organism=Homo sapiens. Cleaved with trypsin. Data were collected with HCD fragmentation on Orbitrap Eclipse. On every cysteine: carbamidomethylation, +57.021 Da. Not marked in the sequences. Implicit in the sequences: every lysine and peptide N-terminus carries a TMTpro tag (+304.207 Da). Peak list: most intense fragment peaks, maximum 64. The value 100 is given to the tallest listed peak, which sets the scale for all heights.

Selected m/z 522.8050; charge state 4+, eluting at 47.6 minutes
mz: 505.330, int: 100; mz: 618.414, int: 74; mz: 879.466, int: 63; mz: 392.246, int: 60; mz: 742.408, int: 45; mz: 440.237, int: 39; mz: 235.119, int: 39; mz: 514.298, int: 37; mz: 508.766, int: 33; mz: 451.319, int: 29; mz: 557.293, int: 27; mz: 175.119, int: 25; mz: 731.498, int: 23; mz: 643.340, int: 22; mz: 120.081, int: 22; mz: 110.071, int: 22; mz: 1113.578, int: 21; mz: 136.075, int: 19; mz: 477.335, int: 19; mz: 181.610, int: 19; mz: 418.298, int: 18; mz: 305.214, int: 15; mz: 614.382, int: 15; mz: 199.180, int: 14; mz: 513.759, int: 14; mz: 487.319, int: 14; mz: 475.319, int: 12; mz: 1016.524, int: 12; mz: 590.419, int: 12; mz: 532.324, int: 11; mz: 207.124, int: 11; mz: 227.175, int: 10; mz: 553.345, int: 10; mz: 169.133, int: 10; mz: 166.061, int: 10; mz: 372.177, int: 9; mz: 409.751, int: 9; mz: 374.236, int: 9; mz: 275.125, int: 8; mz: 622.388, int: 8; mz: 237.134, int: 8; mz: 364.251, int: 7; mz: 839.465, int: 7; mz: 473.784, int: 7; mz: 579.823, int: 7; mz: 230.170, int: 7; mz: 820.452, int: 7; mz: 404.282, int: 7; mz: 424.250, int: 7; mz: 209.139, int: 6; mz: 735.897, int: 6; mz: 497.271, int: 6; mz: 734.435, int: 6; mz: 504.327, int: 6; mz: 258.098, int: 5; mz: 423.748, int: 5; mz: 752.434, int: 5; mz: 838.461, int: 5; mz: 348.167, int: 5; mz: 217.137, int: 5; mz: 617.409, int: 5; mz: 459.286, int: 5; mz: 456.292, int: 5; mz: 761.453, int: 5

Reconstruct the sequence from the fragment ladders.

The precursor, m/z 522.8050 with charge state 4+, has neutral mass 2087.191 Da.

y ladder, starting at 19.018 for water plus a proton, read from the C-terminus:
y1 175.119: +156.101 = R
y(n) 514.298: +339.179 = an unread stretch
y(n) 643.340: +129.042 = E
y(n) 742.408: +99.068 = V
y(n) 879.466: +137.058 = H
y(n) 1016.524: +137.058 = H
y(n) 1113.578: +97.054 = P
Gap between the last y ion and the whole peptide (MH+): 974.62 = an unread stretch

b-ion series, N-terminus onward, starting at 1.007 (a proton):
b1 392.246: +391.239 = S with the terminal +304.21
b2 505.330: +113.084 = L/I
b3 618.414: +113.084 = L/I
b4 731.498: +113.084 = L/I

Given the precursor mass, the b ion at 731.498 and the y ion at 1113.578 break bonds that are 244.13 apart: a gap that could be F + P, or L/I + M

These singly charged ions give only part of the sequence: SLLL(244.13 Da)PHHVE(339.179 Da)R. I and L are not distinguished.

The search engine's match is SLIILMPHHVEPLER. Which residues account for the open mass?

244.13 = LM (calculated 244.125)
339.179 = PLE (calculated 339.179)
The peptide's calculated mass is 2087.189 Da.

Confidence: almost certain, 99%
Fragment assignments:
* 505.33 = b2
* 618.41 = b3
* 879.47 = y7
* 392.25 = b1
* 742.41 = y6
* 440.24 = y7++
* 235.12 = internal PH
* 514.30 = y4
* 508.77 = y8++
* 557.29 = y9++
* 175.12 = y1
* 731.50 = b4
* 643.34 = y5
* 110.07 = imm H
* 1113.58 = y9
* 477.34 = a2
* 305.21 = cleaved tag
* 199.18 = internal LI-CO
* 487.32 = b2-H2O
* 1016.52 = y8
* 590.42 = a3
* 207.12 = internal PH-CO
* 227.18 = internal LI
* 372.18 = internal PHH
* 275.13 = internal HH
* 237.13 = internal HV
* 364.25 = a1
* 209.14 = internal HV-CO
* 735.90 = y12++
* 497.27 = y4-NH3